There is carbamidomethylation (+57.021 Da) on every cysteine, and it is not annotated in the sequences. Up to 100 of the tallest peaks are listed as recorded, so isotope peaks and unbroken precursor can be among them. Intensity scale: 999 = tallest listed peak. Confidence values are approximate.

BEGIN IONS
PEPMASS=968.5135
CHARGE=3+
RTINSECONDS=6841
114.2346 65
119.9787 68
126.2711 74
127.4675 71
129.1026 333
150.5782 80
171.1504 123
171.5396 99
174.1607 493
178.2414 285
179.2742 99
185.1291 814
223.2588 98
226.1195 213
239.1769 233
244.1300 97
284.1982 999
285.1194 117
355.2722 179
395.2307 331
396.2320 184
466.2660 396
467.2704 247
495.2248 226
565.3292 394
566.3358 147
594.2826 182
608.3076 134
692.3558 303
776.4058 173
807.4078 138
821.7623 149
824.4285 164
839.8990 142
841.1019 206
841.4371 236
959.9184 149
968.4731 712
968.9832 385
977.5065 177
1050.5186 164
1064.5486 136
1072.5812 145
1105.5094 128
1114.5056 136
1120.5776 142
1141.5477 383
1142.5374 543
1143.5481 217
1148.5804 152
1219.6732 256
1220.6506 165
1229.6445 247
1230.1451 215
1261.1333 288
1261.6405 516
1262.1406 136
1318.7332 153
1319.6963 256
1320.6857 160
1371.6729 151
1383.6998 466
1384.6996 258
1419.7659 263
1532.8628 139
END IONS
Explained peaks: y4 = 495.2248, y5 +I = 608.3076, y9 = 1050.5186, y12 +PVH = 1383.6998, y12²⁺ = 692.3558, y23²⁺ = 1148.5804, y25²⁺ +PQ = 1261.1333, b2 +LA = 185.1291, b3 +V = 284.1982, y1-H2O = 129.1026, y2-NH3 = 244.1300, y12-CH4SO = 1319.6963, b11-NH3 = 977.5065, y25²⁺+i = 1261.6405, y25²⁺+2i = 1262.1406, y12+i = 1384.6996
Hits: {"LAVVPQGGNTGLVGGSIPVHDEVVISM(ox)NK": "90%"}
Modified residues: oxidation on M27
Formula: C126H211N35O41S
Precursor error: -1.2 ppm
Intensity explained: 34%
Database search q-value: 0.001
Neutral mass: 2902.519 Da

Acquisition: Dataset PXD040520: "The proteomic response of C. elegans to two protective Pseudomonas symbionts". Sample origin: Caenorhabditis elegans. Digestion: trypsin. MS instrument: Orbitrap Fusion Lumos | fragmentation: HCD.